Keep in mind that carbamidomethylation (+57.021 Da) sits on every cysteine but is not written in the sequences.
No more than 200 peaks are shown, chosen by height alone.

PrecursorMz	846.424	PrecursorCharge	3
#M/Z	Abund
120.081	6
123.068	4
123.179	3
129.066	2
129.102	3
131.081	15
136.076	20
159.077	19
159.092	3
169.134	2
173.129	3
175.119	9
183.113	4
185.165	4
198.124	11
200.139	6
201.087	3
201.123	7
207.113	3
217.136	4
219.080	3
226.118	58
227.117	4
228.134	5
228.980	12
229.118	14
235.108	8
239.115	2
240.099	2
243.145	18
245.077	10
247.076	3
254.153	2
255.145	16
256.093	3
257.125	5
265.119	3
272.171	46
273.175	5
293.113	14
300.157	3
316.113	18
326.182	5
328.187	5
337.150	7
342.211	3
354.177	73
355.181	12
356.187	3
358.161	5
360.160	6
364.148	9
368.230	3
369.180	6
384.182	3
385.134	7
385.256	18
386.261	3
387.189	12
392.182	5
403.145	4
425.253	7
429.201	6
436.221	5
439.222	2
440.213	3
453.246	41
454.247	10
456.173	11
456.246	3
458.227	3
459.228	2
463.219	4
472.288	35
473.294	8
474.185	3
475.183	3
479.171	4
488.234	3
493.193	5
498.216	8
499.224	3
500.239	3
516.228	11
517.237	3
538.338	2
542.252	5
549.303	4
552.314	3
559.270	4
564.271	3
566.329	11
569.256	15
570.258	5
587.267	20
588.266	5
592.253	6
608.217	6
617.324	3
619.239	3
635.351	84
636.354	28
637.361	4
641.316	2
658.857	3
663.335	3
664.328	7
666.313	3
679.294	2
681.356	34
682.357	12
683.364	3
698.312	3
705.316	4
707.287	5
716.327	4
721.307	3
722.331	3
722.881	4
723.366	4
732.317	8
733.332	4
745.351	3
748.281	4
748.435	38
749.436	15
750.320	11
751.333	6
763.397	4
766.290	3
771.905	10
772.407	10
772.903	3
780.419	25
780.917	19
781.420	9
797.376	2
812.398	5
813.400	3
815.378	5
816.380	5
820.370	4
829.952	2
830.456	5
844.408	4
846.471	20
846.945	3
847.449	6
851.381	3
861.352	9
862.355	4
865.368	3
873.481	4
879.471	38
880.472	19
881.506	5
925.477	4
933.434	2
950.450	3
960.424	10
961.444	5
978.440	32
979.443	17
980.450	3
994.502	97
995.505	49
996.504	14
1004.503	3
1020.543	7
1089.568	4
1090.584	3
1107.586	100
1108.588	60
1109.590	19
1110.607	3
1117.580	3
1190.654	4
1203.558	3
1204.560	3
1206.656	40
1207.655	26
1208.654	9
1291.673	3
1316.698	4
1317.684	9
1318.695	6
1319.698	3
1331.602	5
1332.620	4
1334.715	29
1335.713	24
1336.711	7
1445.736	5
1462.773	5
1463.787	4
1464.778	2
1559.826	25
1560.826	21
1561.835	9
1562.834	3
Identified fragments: 175.119 (y1), 272.171 (y2), 385.256 (y3), 472.288 (y4), 635.351 (y5), 748.435 (y6), 879.471 (y7), 994.502 (y8), 1107.586 (y9), 1206.656 (y10), 1334.715 (y11), 1462.773 (y12), 1559.826 (y13), 780.419 (y13++), 829.952 (y14++), 159.077 (b2), 387.189 (b4), 516.228 (b5), 587.267 (b6), 978.440 (b9), 1203.558 (b11), 1331.602 (b12), 255.145 (y2-NH3), 368.230 (y3-NH3), 228.134 (y4-NH3++), 1089.568 (y9-H2O), 1316.698 (y11-H2O), 1317.684 (y11-NH3), 658.857 (y11-H2O++), 1445.736 (y12-NH3), 722.881 (y12-H2O++), 771.905 (y13-NH3++), 254.153 (b3-H2O), 369.180 (b4-H2O), 498.216 (b5-H2O), 569.256 (b6-H2O), 732.317 (b7-H2O), 960.424 (b9-H2O), 131.081 (a2), 488.234 (a5), 559.270 (a6), 950.450 (a9), 173.129 (internal SL-CO), 183.113 (internal SL-H2O), 198.124 (internal PQ-CO), 201.087 (internal EA), 201.123 (internal SL), 207.113 (internal AY-CO), 219.080 (internal DM-CO), 226.118 (internal PQ), 229.118 (internal LD), 235.108 (internal AY), 245.077 (internal DE), 247.076 (internal DM), 257.125 (internal QQ), 265.119 (internal YE-CO), 293.113 (internal YE), 300.157 (internal ALD), 316.113 (internal DEA), 328.187 (internal VID), 354.177 (internal PQQ), 358.161 (internal LDE), 360.160 (internal IDM), 364.148 (internal EAY), 392.182 (internal YEV), 429.201 (internal ALDE), 453.246 (internal VPQQ), 456.246 (internal QVID), 459.228 (internal VIDM), 463.219 (internal AYEV), 493.193 (internal EAYE), 566.329 (internal PQQVI), 681.356 (internal PQQVID), 136.076 (Y immonium), 273.175 (y2 iso1), 355.181 (internal PQQ iso1), 356.187 (internal PQQ iso2), 386.261 (y3 iso1), 454.247 (internal VPQQ iso1), 473.294 (y4 iso1), 499.224 (b5-H2O iso1), 570.258 (b6-H2O iso1), 588.266 (b6 iso1), 636.354 (y5 iso1), 637.361 (y5 iso2), 682.357 (internal PQQVID iso1), 683.364 (internal PQQVID iso2), 749.436 (y6 iso1), 772.407 (y13-NH3++ iso1), 772.903 (y13-NH3++ iso2), 780.917 (y13++ iso1), 781.420 (y13++ iso2), 880.472 (y7 iso1), 979.443 (b9 iso1), 980.450 (b9 iso2), 995.505 (y8 iso1), 996.504 (y8 iso2), 1108.588 (y9 iso1), 1109.590 (y9 iso2), 1204.560 (b11 iso1), 1207.655 (y10 iso1), 1208.654 (y10 iso2), 1318.695 (y11-NH3 iso1), 1319.698 (y11-NH3 iso2), 1335.713 (y11 iso1), 1336.711 (y11 iso2), 1463.787 (y12 iso1), 1464.778 (y12 iso2), 1560.826 (y13 iso1), 1561.835 (y13 iso2), 1562.834 (y13 iso3)
Putative IDs:
  SALDEAYEVPQQVIDMIYSLPR | high
Mods: none
Calculated monoisotopic mass: 2536.2519 Da
Intensity explained: 81%
Precursor neutral mass: 2536.250 Da

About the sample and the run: Proteolysis: trypsin. Run on Orbitrap Exploris 480, fragmented with HCD.